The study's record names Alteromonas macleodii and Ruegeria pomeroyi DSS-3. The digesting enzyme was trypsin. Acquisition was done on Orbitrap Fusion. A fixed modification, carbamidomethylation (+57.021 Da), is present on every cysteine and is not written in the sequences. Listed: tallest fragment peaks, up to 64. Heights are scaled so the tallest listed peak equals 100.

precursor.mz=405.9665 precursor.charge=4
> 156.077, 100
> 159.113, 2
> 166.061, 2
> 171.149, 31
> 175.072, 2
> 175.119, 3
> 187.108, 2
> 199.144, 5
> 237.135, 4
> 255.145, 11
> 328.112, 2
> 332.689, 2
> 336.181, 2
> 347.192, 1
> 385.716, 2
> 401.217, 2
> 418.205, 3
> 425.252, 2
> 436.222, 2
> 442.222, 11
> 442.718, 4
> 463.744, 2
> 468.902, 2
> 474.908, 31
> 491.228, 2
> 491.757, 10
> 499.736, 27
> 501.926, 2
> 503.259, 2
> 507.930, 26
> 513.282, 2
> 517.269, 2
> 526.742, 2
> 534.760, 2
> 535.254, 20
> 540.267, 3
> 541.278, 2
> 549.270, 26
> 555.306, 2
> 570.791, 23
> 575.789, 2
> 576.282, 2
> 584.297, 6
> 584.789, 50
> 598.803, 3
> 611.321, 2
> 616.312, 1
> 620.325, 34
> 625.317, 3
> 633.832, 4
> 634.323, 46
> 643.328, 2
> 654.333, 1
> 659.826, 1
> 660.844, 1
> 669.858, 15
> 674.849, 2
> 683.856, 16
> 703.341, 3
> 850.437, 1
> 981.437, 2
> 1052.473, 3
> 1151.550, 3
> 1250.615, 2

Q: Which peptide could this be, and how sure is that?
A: VVSSSRPRPDDAVVH (prob. 99%)

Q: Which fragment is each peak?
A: 156.077: y(1), 255.145: y(2), 425.252: y(4), 503.259: y(9)^2, 474.908: y(13)^3, 507.930: y(14)^3, 199.144: b(2), 598.803: b(11)^2, 634.323: b(12)^2, 683.856: b(13)^2, 237.135: y(2)-18, 616.312: y(11)-17^2, 659.826: y(12)-17^2, 703.341: y(13)-17^2, 1250.615: b(12)-17, 625.317: b(12)-18^2, 674.849: b(13)-18^2, 171.149: a(2), 159.113: VS-28 internal, 175.072: SS internal, 187.108: VS internal, 328.112: PDD internal, 418.205: SSSR internal

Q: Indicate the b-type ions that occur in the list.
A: b2, b11, b12 and b13.

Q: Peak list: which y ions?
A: y1, y2, y4, y9, y13 and y14.

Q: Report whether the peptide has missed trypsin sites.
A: Missed cleavages: none.

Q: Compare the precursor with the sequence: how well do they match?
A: Compared with the calculated m/z (405.9668), the error amounts to -0.7 ppm.